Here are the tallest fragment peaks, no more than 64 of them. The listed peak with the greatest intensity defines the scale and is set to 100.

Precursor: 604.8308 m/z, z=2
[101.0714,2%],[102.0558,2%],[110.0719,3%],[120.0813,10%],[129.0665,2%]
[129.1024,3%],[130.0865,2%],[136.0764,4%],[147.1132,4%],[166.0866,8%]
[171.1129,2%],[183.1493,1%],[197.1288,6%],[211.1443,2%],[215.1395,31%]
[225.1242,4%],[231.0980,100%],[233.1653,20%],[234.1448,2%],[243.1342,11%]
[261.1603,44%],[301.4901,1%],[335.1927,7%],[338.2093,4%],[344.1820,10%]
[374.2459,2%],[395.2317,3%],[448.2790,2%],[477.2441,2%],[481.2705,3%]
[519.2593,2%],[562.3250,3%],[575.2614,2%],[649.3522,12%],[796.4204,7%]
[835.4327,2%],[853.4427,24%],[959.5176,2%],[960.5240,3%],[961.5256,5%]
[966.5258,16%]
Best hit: EILGFSNITSK (0.99)
Formula: C54H89N13O18 | Calculated mass: 1207.6449 Da | Precursor mass error: +1.8 ppm | Matched intensity: 40% | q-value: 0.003 | Protein: Tetratricopeptide repeat and ankyrin repeat containing 1 (TRANK1, A0A8V0YQJ5) | Protein's organism: Gallus gallus
Explained peaks:
| m/z | ion |
|---|---|
| 102.0558 | a1 |
| 120.0813 | imm. F |
| 129.1024 | y1-H2O |
| 130.0865 | y1-NH3 |
| 147.1132 | y1 |
| 215.1395 | a2 |
| 225.1242 | b2-H2O |
| 234.1448 | y2 |
| 243.1342 | b2 |
| 335.1927 | y3 |
| 338.2093 | b3-H2O |
| 395.2317 | b4-H2O |
| 448.2790 | y4 |
| 562.3250 | y5 |
| 649.3522 | y6 |
| 796.4204 | y7 |
| 835.4327 | y8-H2O |
| 853.4427 | y8 |
| 966.5258 | y9 |

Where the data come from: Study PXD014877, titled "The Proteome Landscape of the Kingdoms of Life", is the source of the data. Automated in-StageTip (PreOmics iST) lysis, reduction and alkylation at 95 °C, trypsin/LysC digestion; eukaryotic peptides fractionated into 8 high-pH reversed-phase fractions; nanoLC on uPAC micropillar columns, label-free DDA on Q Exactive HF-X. Conditions of this sample: organism: Gallus gallus; fraction: high-pH fraction 7. Proteins were digested with trypsin. Ion dissociation was performed by HCD.